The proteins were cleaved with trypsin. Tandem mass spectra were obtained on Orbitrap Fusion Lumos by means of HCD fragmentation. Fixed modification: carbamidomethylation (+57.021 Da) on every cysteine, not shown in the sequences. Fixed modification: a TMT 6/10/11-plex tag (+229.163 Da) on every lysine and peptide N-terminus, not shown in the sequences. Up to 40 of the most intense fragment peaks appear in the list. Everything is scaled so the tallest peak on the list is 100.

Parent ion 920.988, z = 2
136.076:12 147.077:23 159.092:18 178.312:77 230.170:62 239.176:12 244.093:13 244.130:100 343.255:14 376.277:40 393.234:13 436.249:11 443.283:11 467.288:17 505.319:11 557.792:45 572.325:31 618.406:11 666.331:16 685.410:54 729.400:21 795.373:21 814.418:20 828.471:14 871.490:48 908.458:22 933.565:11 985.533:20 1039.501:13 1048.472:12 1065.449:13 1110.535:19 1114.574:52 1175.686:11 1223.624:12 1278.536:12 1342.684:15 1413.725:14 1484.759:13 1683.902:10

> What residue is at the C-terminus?
Glutamine, i.e. Q.

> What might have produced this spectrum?
NVELWNEVEAALPQ - 0.99

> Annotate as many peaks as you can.
147.08 y1 | 159.09 immonium W | 230.17 cleaved tag | 244.09 NE internal | 244.13 y2 | 443.28 b2 | 572.33 b3 | 685.41 b4 | 871.49 b5 | 985.53 b6 | 1114.57 b7 | 1342.68 b9 | 1413.73 b10 | 1484.76 b11